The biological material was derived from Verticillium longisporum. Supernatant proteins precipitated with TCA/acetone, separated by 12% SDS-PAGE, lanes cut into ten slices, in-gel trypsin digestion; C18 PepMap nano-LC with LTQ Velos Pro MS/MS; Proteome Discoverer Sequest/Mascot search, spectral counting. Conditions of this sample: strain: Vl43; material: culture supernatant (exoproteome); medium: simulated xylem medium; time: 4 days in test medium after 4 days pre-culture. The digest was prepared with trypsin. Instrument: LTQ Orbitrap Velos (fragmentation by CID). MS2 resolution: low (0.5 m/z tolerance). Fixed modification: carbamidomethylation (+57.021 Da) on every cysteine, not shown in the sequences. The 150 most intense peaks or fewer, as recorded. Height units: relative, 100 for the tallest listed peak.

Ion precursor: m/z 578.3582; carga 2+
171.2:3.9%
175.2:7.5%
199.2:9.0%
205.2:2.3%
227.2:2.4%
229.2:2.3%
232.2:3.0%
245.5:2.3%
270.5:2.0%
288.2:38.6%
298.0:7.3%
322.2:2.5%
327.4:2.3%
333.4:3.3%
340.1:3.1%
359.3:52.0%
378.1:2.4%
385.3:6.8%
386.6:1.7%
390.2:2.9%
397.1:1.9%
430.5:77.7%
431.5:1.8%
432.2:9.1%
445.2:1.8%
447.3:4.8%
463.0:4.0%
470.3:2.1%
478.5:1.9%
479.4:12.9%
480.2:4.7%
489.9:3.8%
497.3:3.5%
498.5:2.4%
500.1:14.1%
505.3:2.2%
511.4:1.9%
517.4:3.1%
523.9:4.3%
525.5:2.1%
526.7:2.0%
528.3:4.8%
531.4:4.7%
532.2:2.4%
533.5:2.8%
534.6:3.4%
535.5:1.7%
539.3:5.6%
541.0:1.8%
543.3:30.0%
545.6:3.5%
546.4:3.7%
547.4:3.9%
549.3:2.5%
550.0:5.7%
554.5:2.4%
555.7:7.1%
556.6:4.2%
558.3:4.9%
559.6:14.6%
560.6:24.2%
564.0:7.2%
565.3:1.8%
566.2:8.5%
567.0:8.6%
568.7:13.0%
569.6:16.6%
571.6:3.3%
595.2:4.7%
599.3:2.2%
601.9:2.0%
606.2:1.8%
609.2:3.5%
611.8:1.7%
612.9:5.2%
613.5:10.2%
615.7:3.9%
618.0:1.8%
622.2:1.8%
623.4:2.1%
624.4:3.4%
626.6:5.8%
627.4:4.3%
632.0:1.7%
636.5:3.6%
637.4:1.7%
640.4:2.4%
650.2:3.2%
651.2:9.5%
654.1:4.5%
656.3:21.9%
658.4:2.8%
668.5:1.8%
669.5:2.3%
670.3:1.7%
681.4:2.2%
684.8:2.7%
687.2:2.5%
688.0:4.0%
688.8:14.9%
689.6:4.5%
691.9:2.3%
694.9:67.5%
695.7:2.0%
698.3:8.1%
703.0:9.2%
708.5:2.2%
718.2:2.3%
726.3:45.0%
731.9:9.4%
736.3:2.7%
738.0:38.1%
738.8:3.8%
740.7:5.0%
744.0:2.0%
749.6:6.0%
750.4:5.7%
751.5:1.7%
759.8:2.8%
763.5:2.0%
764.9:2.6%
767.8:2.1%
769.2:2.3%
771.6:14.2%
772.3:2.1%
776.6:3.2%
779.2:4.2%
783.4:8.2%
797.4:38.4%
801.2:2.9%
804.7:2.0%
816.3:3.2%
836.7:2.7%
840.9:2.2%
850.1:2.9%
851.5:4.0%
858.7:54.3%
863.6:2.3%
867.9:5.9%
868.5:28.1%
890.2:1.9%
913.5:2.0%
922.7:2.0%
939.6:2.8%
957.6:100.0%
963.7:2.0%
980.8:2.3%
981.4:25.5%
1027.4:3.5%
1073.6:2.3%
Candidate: VVVSDLLAALR
Match probability: 0.99
Modified residues: none; Chemical formula: C52H94N14O15; Mass error: -0.4 ppm; Backbone bonds with an ion: 9 of 10; Stretches of unproven order: none
Annotation: a2 = 171.2, y1 = 175.2, b2 = 199.2, y2 = 288.2, y3 = 359.3, b4 = 385.3, y4 = 430.5, y4 iso1 = 431.5, y9++ = 479.4, b5 = 500.1, y5 = 543.3, prec-H2O++ = 569.6, b6 = 613.5, y6 = 656.3, b7 = 726.3, y7 = 771.6, b8 = 797.4, y8 = 858.7, b9 = 868.5, y9-H2O = 939.6, y9 = 957.6, b10 = 981.4